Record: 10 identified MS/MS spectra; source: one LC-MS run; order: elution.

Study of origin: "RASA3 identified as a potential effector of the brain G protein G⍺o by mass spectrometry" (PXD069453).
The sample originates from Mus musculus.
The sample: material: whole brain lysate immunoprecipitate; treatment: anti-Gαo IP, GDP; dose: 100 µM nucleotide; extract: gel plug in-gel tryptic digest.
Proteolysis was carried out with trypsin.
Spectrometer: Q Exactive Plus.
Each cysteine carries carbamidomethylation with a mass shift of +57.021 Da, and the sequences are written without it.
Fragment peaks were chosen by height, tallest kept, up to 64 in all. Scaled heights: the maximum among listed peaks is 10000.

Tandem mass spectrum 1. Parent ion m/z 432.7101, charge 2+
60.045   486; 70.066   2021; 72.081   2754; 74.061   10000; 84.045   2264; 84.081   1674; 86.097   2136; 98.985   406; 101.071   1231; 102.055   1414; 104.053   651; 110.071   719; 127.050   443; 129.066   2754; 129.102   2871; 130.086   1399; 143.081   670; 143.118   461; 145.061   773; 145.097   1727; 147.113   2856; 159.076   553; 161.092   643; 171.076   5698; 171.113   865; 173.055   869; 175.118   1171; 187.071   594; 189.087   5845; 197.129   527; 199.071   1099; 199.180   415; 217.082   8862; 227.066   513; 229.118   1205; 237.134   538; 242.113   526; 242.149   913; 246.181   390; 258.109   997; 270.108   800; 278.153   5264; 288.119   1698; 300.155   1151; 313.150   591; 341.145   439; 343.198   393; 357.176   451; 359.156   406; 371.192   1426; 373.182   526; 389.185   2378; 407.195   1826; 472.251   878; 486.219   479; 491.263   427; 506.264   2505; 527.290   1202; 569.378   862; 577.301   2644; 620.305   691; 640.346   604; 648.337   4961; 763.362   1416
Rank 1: TDAAVEMK, high
Calculated monoisotopic mass: 863.4059 Da
Share of listed intensity explained: 72%
Cleavages seen: 7 of 7
Neutral mass: 863.406 Da
Identified fragments: 72.08 imm. V, 74.06 a1, 84.05 imm. E-H2O, 84.08 imm. K-NH3, 102.06 imm. E, 104.05 imm. M, 129.10 y1-H2O, 130.09 y1-NH3, 143.08 internal-AA, 143.12 internal-AV-CO, 147.11 y1, 159.08 internal-DA-CO, 171.11 internal-AV, 187.07 internal-DA, 189.09 a2, 199.07 b2-H2O, 217.08 b2, 229.12 internal-VE, 242.15 internal-AAV, 258.11 internal-DAA, 270.11 b3-H2O, 278.15 y2, 288.12 b3, 300.16 internal-AVE, 341.15 b4-H2O, 357.18 internal-DAAV, 359.16 b4, 371.19 internal-AAVE, 373.18 y7-H2O++, 389.19 y3-H2O, 407.20 y3, 506.26 y4, 577.30 y5, 648.34 y6, 763.36 y7

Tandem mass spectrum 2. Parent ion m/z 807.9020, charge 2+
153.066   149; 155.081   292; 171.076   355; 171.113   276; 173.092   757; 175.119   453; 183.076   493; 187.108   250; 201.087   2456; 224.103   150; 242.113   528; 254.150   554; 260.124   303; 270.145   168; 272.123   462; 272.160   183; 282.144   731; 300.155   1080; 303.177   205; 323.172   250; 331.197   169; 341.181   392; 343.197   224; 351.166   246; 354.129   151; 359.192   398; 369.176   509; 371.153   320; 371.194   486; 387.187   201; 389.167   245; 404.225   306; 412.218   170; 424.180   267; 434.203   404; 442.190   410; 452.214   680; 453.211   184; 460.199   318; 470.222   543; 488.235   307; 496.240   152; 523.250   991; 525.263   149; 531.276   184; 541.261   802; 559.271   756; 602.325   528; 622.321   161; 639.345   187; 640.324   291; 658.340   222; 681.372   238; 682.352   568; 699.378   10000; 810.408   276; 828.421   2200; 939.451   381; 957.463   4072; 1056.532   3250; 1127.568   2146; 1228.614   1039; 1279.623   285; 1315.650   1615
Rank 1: EAVSTAVEEPPTTQR, high
Calculated monoisotopic mass: 1613.7897 Da
Share of listed intensity explained: 81%
Cleavages seen: 12 of 14
Neutral mass: 1613.789 Da
Identified fragments: 171.11 internal-AV, 173.09 a2, 175.12 y1, 183.08 b2-H2O, 187.11 internal-VS, 201.09 b2, 242.11 internal-STA-H2O, 260.12 internal-STA, 272.16 a3, 282.14 b3-H2O, 300.16 b3, 303.18 y2, 359.19 a4, 369.18 b4-H2O, 387.19 b4, 404.23 y3, 470.22 b5-H2O, 488.24 b5, 525.26 internal-PPTTQ, 531.28 a6, 541.26 b6-H2O, 559.27 b6, 602.33 y5, 640.32 b7-H2O, 658.34 b7, 681.37 y6-H2O, 682.35 y6-NH3, 699.38 y6, 810.41 y7-H2O, 828.42 y7, 939.45 y8-H2O, 957.46 y8, 1056.53 y9, 1127.57 y10, 1228.61 y11, 1315.65 y12

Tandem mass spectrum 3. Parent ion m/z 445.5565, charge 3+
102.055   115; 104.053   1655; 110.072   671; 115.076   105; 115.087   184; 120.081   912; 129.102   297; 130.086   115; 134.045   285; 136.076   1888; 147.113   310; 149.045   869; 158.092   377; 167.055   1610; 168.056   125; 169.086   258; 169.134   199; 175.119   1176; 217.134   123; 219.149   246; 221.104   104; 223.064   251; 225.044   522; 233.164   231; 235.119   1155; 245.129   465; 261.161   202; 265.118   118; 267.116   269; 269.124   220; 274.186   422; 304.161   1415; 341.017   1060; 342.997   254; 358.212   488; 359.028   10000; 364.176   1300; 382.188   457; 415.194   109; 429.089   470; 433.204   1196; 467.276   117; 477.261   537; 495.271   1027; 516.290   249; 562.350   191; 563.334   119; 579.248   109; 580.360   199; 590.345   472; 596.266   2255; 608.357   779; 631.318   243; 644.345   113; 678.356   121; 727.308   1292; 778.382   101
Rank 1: HPFILMYEER, high
Calculated monoisotopic mass: 1333.6489 Da
Share of listed intensity explained: 51%
Cleavages seen: 8 of 9
Neutral mass: 1333.648 Da
Identified fragments: 102.06 imm. E, 104.05 imm. M, 110.07 imm. H, 120.08 imm. F, 136.08 imm. Y, 158.09 y1-NH3, 175.12 y1, 217.13 internal-PF-CO, 233.16 internal-FI-CO, 235.12 b2, 245.13 internal-PF, 261.16 internal-FI, 304.16 y2, 358.21 internal-PFI, 364.18 b3-H2O, 382.19 b3, 415.19 y3-H2O, 433.20 y3, 467.28 a4, 477.26 b4-H2O, 495.27 b4, 580.36 a5, 590.35 b5-H2O, 596.27 y4, 608.36 b5, 727.31 y5

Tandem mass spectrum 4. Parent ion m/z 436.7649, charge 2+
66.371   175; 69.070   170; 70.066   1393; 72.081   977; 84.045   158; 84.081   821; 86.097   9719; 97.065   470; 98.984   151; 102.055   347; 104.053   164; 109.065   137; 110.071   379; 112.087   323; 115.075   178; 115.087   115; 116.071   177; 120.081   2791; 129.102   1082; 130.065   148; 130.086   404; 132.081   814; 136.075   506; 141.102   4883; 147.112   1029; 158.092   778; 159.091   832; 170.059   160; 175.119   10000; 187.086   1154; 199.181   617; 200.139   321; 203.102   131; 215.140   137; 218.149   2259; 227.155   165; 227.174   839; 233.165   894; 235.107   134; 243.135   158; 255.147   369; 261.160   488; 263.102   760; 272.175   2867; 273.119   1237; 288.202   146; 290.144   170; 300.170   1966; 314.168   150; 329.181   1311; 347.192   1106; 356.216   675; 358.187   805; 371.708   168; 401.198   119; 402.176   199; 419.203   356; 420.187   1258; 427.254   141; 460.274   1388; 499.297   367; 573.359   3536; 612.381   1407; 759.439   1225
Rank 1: LWIIEAK, high
Calculated monoisotopic mass: 871.5167 Da
Share of listed intensity explained: 49%
Cleavages seen: 6 of 6
Neutral mass: 871.515 Da
Identified fragments: 84.05 imm. E-H2O, 84.08 imm. K-NH3, 86.10 imm. L/I, 102.06 imm. E, 129.10 y1-H2O, 130.09 y1-NH3, 147.11 y1, 159.09 imm. W, 199.18 internal-II-CO, 200.14 y2-H2O, 215.14 internal-IE-CO, 218.15 y2, 227.17 internal-II, 243.14 internal-IE, 272.18 a2, 300.17 b2, 314.17 internal-IEA, 329.18 y3-H2O, 347.19 y3, 356.22 internal-IIE, 371.71 y6-NH3++, 427.25 internal-IIEA, 460.27 y4, 573.36 y5, 759.44 y6

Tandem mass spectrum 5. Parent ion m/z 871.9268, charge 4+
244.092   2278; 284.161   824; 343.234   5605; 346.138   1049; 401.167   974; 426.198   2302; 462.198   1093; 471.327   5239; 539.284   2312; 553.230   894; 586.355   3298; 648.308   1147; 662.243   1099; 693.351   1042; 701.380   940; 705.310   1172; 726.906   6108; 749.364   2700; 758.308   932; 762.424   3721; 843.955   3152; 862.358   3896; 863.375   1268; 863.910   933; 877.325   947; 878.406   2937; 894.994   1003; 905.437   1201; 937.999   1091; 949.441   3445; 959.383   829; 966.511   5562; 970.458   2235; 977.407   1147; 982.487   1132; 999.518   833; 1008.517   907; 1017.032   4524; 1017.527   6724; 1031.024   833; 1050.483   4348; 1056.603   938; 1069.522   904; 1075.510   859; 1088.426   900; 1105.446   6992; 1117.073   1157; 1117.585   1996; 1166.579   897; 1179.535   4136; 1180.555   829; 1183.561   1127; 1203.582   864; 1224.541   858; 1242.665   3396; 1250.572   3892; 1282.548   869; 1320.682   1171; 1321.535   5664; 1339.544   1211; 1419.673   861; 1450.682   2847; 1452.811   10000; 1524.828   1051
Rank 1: VEGDTCSLNEFSITGSTYAPIGEVQKDDKPVK, high
Calculated monoisotopic mass: 3483.6715 Da
Share of listed intensity explained: 59%
Cleavages seen: 17 of 31
Neutral mass: 3483.678 Da
Identified fragments: 244.09 internal-NE, 343.23 y3, 401.17 b4, 462.20 internal-TCSL, 471.33 y4, 586.36 y5, 662.24 b6, 701.38 y6, 726.91 y13++, 762.42 y14++, 843.96 y15++, 862.36 b8, 938.00 y17++, 959.38 b9-NH3, 966.51 y18++, 1008.52 y19-NH3++, 1017.03 y19++, 1017.53 y19++ M+1, 1056.60 y9, 1088.43 b10-NH3, 1105.45 b10, 1242.67 y11, 1321.54 b12-H2O, 1339.54 b12, 1452.81 y13
Probably co-isolated: GTEAKPGQSNPVSIAETAETCIAER [z=3] - 648.31 y5, 749.36 y6, 878.41 y7, 949.44 y8, 970.46 b10, 1050.48 y9, 1166.58 b12, 1179.54 y10, 1250.57 y11, 1450.68 y13

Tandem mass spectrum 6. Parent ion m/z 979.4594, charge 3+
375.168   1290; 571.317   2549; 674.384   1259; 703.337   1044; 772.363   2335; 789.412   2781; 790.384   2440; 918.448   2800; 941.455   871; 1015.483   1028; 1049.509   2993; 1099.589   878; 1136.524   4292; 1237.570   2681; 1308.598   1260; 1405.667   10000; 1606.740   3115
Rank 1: NPYSLGASPAGPAFGGSPATSMEDASEVIR, fairly high
Calculated monoisotopic mass: 2935.3658 Da
Share of listed intensity explained: 92%
Cleavages seen: 14 of 29
Neutral mass: 2935.356 Da
Identified fragments: 375.17 b3, 674.38 y6, 703.34 b7, 772.36 b8-H2O, 789.41 y7, 790.38 b8, 918.45 y8, 941.46 y29+++, 1015.48 b11, 1049.51 y9, 1136.52 y10, 1237.57 y11, 1308.60 y12, 1405.67 y13, 1606.74 y16

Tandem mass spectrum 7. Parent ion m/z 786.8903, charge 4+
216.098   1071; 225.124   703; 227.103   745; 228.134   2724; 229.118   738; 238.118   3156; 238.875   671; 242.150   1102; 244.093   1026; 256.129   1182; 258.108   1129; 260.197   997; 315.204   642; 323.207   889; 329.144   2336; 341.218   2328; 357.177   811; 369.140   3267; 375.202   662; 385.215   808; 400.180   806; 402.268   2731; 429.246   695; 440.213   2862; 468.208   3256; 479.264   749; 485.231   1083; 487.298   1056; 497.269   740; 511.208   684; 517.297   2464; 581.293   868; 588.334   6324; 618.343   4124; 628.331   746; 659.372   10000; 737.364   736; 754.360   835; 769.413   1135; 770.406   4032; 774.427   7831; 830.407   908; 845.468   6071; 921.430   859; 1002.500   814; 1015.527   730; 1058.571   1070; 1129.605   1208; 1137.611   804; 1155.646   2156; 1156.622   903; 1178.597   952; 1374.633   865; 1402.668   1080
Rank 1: QAEGVLSSQEYVLSHTEMPGTLQAADAAIK, fairly high
Calculated monoisotopic mass: 3143.5445 Da
Share of listed intensity explained: 56%
Cleavages seen: 9 of 29
Neutral mass: 3143.532 Da
Identified fragments: 216.10 internal-SQ, 238.12 internal-PGT-H2O, 242.15 internal-LQ, 256.13 internal-PGT, 258.11 internal-QE, 260.20 y2, 329.14 b3, 357.18 internal-AEGV, 369.14 b4-NH3, 385.22 y8-H2O++, 402.27 y4, 468.21 b5-NH3, 485.23 b5, 497.27 internal-PGTLQ, 517.30 y5, 581.29 b6-NH3, 588.33 y6, 659.37 y7, 754.36 b8-H2O, 769.41 y8-H2O, 770.41 y8-NH3, 921.43 b17-NH3++, 1058.57 y11, 1137.61 y12-H2O, 1155.65 y12, 1178.60 y22-NH3++

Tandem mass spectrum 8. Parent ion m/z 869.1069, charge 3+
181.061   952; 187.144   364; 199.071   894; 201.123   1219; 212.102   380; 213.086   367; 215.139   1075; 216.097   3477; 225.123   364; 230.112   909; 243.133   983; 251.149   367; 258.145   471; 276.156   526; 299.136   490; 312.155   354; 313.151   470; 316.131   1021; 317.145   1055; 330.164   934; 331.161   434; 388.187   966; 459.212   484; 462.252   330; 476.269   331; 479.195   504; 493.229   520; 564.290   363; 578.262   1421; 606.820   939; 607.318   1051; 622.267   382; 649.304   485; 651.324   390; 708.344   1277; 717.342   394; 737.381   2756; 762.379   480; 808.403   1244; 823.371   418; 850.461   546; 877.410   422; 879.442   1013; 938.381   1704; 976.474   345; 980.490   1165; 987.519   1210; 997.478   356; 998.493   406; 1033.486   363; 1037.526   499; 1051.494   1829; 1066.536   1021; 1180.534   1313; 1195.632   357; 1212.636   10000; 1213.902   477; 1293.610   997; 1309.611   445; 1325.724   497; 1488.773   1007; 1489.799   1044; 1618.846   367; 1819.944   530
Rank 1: SQTQTLESLEYIPQHIGAFSVEK, fairly high
Calculated monoisotopic mass: 2604.3071 Da
Share of listed intensity explained: 57%
Cleavages seen: 10 of 22
Neutral mass: 2604.299 Da
Identified fragments: 187.14 internal-TL-CO, 199.07 b2-NH3, 201.12 internal-SL, 212.10 internal-QT-H2O, 215.14 internal-TL, 216.10 b2, 225.12 internal-LE-H2O, 230.11 internal-QT, 243.13 internal-LE, 251.15 internal-HI, 258.15 y2-H2O, 276.16 y2, 299.14 b3-H2O, 312.16 internal-LES-H2O, 313.15 internal-TQT-H2O, 317.15 b3, 330.16 internal-LES, 331.16 internal-TQT, 462.25 y4, 493.23 internal-SLEY, 606.82 y11++, 607.32 y11++ M+1, 737.38 y7, 850.46 y8, 987.52 y9, 1195.63 y21++, 1212.64 y11, 1325.72 y12, 1488.77 y13

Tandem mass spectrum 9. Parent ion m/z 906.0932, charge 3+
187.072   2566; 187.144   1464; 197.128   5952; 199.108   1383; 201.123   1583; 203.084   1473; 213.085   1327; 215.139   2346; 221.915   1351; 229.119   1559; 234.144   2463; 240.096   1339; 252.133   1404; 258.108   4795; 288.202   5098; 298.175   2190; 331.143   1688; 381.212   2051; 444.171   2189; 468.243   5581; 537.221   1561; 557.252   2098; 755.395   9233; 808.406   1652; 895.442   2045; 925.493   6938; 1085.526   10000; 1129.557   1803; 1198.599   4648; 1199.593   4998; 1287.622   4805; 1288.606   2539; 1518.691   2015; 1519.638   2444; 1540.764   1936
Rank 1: ADQELMTYSHDNIICGITSVSFSK, fairly high
Calculated monoisotopic mass: 2715.2520 Da
Share of listed intensity explained: 67%
Cleavages seen: 11 of 23
Neutral mass: 2715.258 Da
Identified fragments: 187.07 b2, 187.14 internal-IT-CO, 197.13 internal-IT-H2O, 215.14 internal-IT, 234.14 y2, 240.10 internal-QE-H2O, 258.11 internal-QE, 331.14 internal-ICG, 381.21 y3, 444.17 b4, 468.24 y4, 557.25 b5, 755.40 y7, 925.49 y9, 1085.53 y10, 1198.60 y11, 1199.59 y11 M+1, 1540.76 y14

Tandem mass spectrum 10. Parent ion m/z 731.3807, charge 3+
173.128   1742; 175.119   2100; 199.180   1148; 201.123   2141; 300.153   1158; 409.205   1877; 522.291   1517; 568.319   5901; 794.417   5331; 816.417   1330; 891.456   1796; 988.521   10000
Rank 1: EPSLLEFFLQPPPEPGAAPR, fairly high
Calculated monoisotopic mass: 2191.1314 Da
Share of listed intensity explained: 94%
Cleavages seen: 6 of 19
Neutral mass: 2191.120 Da
Identified fragments: 173.13 internal-SL-CO, 175.12 y1, 201.12 internal-SL, 409.21 b4-H2O, 522.29 b5-H2O, 568.32 y6, 794.42 y8, 816.42 b7, 891.46 y9, 988.52 y10